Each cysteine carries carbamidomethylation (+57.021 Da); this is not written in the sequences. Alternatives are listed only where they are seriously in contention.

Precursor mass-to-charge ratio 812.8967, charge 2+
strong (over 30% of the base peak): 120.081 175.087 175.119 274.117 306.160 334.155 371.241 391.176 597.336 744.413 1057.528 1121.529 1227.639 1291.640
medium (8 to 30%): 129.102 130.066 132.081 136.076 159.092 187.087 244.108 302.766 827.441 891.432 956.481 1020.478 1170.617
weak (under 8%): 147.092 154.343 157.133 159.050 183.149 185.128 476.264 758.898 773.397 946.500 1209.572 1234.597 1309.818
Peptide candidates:
#1 FWGLTEM[Oxidation]FPEPVR (99%)
Modified residues: oxidation on M7; Chemical formula: C77H109N17O20S; Monoisotopic mass: 1623.7756 Da; Error: +2.0 ppm; Cleavages seen: 9 of 12; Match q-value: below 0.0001; Source protein: Mitochondrial import receptor subunit TOM22 homolog (mge, Q9VZL1); Protein positions: 56-68; Measured neutral mass: 1623.779 Da; Stretches of unproven order: F1-W2, P9-E10, P11-V12
Annotated peaks: imm. F at 120.081; imm. W at 159.092; y1 at 175.119; internal-WG at 244.108; a2 at 306.160; b2 at 334.155; y3 at 371.241; b3 at 391.176; y5 at 597.336; y6 at 744.413; y7-64 at 827.441; y7 at 891.432; y8-64 at 956.481; y8 at 1020.478; y9-64 at 1057.528; y9 at 1121.529; y10-64 at 1170.617; y11-64 at 1227.639; y10 at 1234.597; y11 at 1291.640

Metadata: The biological material was derived from Drosophila melanogaster. Sample conditions: material: flight muscle. Proteolytic enzyme: trypsin. Note that the data were acquired on Q Exactive HF with HCD fragmentation.